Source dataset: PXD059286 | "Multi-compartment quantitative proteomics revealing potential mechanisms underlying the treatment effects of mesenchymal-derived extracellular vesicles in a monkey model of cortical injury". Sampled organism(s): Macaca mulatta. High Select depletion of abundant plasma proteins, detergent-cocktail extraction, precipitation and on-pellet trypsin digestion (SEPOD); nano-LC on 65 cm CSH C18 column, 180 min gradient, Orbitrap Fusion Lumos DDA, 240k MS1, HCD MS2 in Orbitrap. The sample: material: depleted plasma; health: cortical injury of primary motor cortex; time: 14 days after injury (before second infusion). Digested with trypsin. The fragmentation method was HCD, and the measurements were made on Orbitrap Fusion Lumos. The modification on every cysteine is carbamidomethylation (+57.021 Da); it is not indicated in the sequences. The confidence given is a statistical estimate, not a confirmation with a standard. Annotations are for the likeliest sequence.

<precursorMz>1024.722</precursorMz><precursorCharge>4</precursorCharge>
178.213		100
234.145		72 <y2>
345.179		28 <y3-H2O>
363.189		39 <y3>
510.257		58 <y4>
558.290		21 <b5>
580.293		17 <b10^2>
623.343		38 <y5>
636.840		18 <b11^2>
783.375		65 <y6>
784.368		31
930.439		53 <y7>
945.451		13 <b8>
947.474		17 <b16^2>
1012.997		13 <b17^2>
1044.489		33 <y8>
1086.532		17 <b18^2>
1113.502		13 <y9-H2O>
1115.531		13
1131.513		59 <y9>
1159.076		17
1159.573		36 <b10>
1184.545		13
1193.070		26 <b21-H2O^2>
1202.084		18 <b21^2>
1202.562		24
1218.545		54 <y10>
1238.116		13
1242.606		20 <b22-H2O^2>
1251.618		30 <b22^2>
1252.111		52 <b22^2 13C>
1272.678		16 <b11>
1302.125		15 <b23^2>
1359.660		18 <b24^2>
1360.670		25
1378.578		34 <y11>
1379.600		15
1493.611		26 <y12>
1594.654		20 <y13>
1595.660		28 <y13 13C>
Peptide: KDKADCVQTLLLDQQHMFGSSVTDCSSNFCLFESK
Confidence: 99%
Modifications: only the fixed ones | Elemental formula: C173H271N47O60S4 | Calculated monoisotopic mass: 4094.8482 Da | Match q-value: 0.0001 | Organism: Macaca mulatta